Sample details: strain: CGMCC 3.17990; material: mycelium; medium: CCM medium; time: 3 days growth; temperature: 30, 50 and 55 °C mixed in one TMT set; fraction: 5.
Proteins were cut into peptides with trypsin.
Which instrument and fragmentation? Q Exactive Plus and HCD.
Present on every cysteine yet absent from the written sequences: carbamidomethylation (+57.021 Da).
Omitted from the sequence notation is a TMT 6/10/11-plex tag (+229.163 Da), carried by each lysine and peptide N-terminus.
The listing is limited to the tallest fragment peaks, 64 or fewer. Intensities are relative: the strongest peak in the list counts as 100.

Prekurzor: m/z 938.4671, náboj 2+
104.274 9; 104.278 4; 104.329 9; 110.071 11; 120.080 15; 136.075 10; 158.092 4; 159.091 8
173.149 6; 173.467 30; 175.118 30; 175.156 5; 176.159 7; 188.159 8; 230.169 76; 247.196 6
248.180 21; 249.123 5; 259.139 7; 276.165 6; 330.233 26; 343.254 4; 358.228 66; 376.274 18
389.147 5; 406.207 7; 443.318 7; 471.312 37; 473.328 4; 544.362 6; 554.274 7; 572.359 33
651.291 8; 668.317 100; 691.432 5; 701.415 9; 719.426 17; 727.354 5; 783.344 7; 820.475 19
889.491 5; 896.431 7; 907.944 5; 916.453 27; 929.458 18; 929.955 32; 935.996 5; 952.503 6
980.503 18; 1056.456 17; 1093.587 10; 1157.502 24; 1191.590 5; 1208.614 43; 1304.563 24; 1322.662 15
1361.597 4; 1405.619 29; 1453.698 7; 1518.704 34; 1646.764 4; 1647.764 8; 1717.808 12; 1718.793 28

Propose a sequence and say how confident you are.
1. QLTFTCLDNMFTR [0.99]

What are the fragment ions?
175.118 y(1); 276.165 y(2); 554.274 y(4); 668.317 y(5); 783.344 y(6); 896.431 y(7); 1056.456 y(8); 1157.502 y(9); 1304.563 y(10); 1405.619 y(11); 1518.704 y(12); 358.228 b(1); 471.312 b(2); 572.359 b(3); 719.426 b(4); 820.475 b(5); 980.503 b(6); 1093.587 b(7); 1208.614 b(8); 1322.662 b(9); 1453.698 b(10); 158.092 y(1)-NH3; 259.139 y(2)-NH3; 406.207 y(3)-NH3; 651.291 y(5)-NH3; 701.415 b(4)-H2O; 1191.590 b(8)-NH3; 330.233 a(1); 443.318 a(2); 544.362 a(3); 691.432 a(4); 952.503 a(6); 929.458 precursor-H2O^2; 929.955 precursor-NH3^2; 249.123 internal TF; 389.147 internal CLD; 120.080 immonium F; 230.169 whole tag

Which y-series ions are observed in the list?
y1, y2, y4, y5, y6, y7, y8, y9, y10, y11 and y12.